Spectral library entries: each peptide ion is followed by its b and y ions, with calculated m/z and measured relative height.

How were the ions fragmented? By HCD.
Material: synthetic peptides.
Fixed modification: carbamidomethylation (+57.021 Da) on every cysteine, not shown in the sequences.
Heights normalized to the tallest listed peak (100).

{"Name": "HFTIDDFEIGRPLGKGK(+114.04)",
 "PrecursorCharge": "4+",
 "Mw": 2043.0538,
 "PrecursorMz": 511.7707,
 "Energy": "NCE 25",
 "moz": [261.156, 285.135, 307.650, 318.177, 347.217, 365.164, 386.182, 435.269, 438.698, 439.254, 463.780, 499.266, 503.294, 520.322, 584.844, 614.293, 636.339, 658.378, 713.430, 715.891, 729.320, 773.405, 876.389, 1005.431],
 "int": [2, 7, 2, 3, 2, 2, 7, 6, 2, 6, 49, 12, 2, 100, 90, 13, 3, 14, 3, 8, 64, 5, 17, 10],
 "label": ["y1", "b2", "b5^2", "y2", "y9^3", "b6^2", "b3", "y7^2", "b7^2", "y11^3", "y8^2", "b4", "y4", "y9^2", "y10^2", "b5", "y16^3", "y11^2", "y6", "y12^2", "b6", "y13^2", "b7", "b8"]}

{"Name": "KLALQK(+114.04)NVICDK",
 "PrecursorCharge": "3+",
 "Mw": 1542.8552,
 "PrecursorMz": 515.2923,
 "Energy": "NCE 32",
 "moz": [147.113, 242.186, 262.140, 313.223, 398.756, 422.170, 426.307, 495.755, 505.311, 535.254, 554.366, 559.785, 616.327, 634.323, 651.845, 748.366, 796.504, 910.547, 990.504],
 "int": [10, 4, 24, 11, 7, 68, 18, 5, 4, 100, 17, 2, 7, 43, 7, 47, 10, 3, 12],
 "label": ["y1", "b2", "y2", "b3", "b6^2", "y3", "b4", "y7^2", "b8^2", "y4", "b5", "y8^2", "y9^2", "y5", "y10^2", "y6", "b6", "b7", "y7"]}

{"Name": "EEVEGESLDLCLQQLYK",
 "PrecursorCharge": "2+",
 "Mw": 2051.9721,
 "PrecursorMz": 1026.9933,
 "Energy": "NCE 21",
 "moz": [147.113, 259.092, 310.176, 358.161, 423.260, 487.203, 544.225, 551.319, 673.268, 679.377, 760.300, 783.895, 792.461, 848.417, 873.384, 897.951, 952.492, 962.472, 988.411, 1065.576, 1101.495, 1180.603, 1261.525, 1293.687, 1380.719, 1502.668, 1509.762, 1566.783, 1695.826, 1743.811, 1794.894, 1906.874],
 "int": [26, 12, 39, 16, 23, 19, 8, 40, 29, 26, 8, 10, 25, 41, 19, 46, 70, 6, 28, 43, 24, 100, 7, 30, 65, 16, 9, 42, 16, 10, 7, 11],
 "label": ["y1", "b2", "y2", "b3", "y3", "b4", "b5", "y4", "b6", "y5", "b7", "y13^2", "y6", "y14^2", "b8", "y15^2", "y7", "y16^2", "b9", "y8", "b10", "y9", "b11", "y10", "y11", "b13", "y12", "y13", "y14", "b15", "y15", "b16"]}

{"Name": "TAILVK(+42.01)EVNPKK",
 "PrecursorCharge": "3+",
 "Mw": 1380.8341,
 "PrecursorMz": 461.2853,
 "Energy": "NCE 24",
 "moz": [147.113, 173.092, 275.208, 286.176, 372.261, 442.764, 486.303, 492.298, 498.329, 548.840, 585.372, 605.382, 640.900, 714.414, 884.520, 983.588, 1096.672],
 "int": [4, 33, 1, 9, 7, 16, 6, 40, 1, 66, 6, 100, 18, 12, 16, 11, 2],
 "label": ["y1", "b2", "y2", "b3", "y3", "y7^2", "y4", "y8^2", "b5", "y9^2", "y5", "y10^2", "y11^2", "y6", "y7", "y8", "y9"]}

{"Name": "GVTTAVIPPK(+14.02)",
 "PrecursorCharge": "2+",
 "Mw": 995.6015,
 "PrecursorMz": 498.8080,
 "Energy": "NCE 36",
 "moz": [157.097, 161.128, 258.145, 258.181, 355.234, 430.230, 468.318, 567.386, 638.424, 739.471, 840.519],
 "int": [15, 11, 4, 17, 100, 2, 18, 11, 18, 8, 6],
 "label": ["b2", "y1", "b3", "y2", "y3", "b5", "y4", "y5", "y6", "y7", "y8"]}

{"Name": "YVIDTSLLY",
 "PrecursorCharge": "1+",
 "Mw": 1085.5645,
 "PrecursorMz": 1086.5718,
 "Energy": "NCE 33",
 "moz": [263.139, 295.165, 376.223, 491.250, 592.298, 679.330, 792.414, 905.498],
 "int": [100, 16, 33, 45, 27, 34, 21, 7],
 "label": ["b2", "y2", "b3", "b4", "b5", "b6", "b7", "b8"]}

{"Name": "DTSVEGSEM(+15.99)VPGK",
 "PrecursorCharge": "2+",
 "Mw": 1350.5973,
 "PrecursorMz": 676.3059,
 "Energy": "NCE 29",
 "moz": [147.113, 204.134, 217.082, 301.187, 304.114, 400.255, 403.182, 475.218, 524.753, 532.225, 547.291, 568.269, 589.246, 676.333, 763.365, 805.321, 820.387, 949.430, 952.356, 1048.498, 1051.425, 1135.530],
 "int": [4, 9, 12, 100, 13, 8, 6, 3, 2, 3, 6, 1, 2, 11, 9, 1, 56, 63, 3, 10, 3, 8],
 "label": ["y1", "y2", "b2", "y3", "b3", "y4", "b4", "y9^2", "y10^2", "b5", "y5", "y11^2", "b6", "y6", "y7", "b8", "y8", "y9", "b9", "y10", "b10", "y11"]}

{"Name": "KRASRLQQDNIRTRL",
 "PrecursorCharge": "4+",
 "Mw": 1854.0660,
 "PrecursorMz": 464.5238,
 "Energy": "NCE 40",
 "moz": [132.102, 273.180, 280.844, 285.203, 288.203, 300.190, 329.722, 356.732, 361.872, 386.743, 389.251, 399.886, 420.762, 443.272, 444.257, 471.608, 484.791, 489.615, 500.618, 508.286, 523.297, 524.297, 542.305, 572.315, 576.331, 599.326, 628.857, 655.868],
 "int": [4, 7, 1, 6, 7, 15, 6, 7, 6, 77, 35, 2, 21, 4, 12, 1, 15, 5, 4, 22, 8, 33, 100, 31, 5, 46, 11, 6],
 "label": ["y1", "y4^2", "b7^3", "b2", "y2", "b5^2", "y5^2", "b6^2", "b9^3", "y6^2", "y3", "b10^3", "b7^2", "b4", "y7^2", "y11^3", "b8^2", "b12^3", "y12^3", "y8^2", "b13^3", "y13^3", "b9^2", "y9^2", "y14^3", "b10^2", "y10^2", "b11^2"]}

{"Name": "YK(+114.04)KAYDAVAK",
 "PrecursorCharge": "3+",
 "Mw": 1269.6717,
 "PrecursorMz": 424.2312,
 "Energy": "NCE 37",
 "moz": [136.074, 147.113, 218.150, 317.218, 333.676, 388.255, 406.208, 433.243, 503.282, 534.303, 605.341, 666.346, 737.383, 768.404, 865.478, 954.468],
 "int": [100, 25, 39, 10, 3, 14, 2, 3, 17, 2, 3, 8, 13, 2, 9, 2],
 "label": ["immonium Y", "y1", "y2", "y3", "y6^2", "y4", "b2", "y8^2", "y5", "b3", "b4", "y6", "y7", "b5", "y8", "b7"]}